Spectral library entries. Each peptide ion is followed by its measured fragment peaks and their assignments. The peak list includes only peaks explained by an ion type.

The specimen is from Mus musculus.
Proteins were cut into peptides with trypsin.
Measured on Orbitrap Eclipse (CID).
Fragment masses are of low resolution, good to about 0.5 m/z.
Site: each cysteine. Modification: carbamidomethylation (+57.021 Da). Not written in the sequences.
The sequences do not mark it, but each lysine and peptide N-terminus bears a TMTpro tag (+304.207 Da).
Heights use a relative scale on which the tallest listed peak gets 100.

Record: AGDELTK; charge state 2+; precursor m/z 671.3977
348.31 8 a1
376.31 27 b1
451.40 39 y1
548.45 100 b3
552.47 32 y2
649.36 32 a4
662.44 36 prec-H2O^2
665.61 9 y3
677.55 9 b4
776.62 12 y4-H2O
790.52 21 b5
794.67 92 y4
873.62 5 b6-H2O
891.51 29 b6
892.68 6 b6 iso1
909.52 15 y5
966.55 50 y6
967.42 6 y6 iso1
Probability: 99%

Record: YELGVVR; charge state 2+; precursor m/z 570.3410
175.17 19 y1
468.53 28 b1
543.66 100 y5
561.52 48 prec-H2O^2
597.52 89 b2
672.36 21 y6
710.44 14 b3
767.51 39 b4
866.51 93 b5
965.61 90 b6
Probability: 99%

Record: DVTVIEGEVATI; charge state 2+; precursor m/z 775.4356
286.23 7 y3-H2O
385.38 5 y4-H2O
766.49 100 prec-H2O^2
831.53 15 y8
832.61 22 b5
961.64 25 b6
1147.58 45 b8
1246.69 41 b9
1317.82 14 b10
Probability: 99%

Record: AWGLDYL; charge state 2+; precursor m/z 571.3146
295.12 14 y2
376.45 18 b1
392.37 6 y3-H2O
410.31 9 y3
732.53 24 b4
748.45 7 y6-H2O
766.35 12 y6
847.57 100 b5
848.56 8 b5 iso1
1010.48 20 b6
Probability: 98%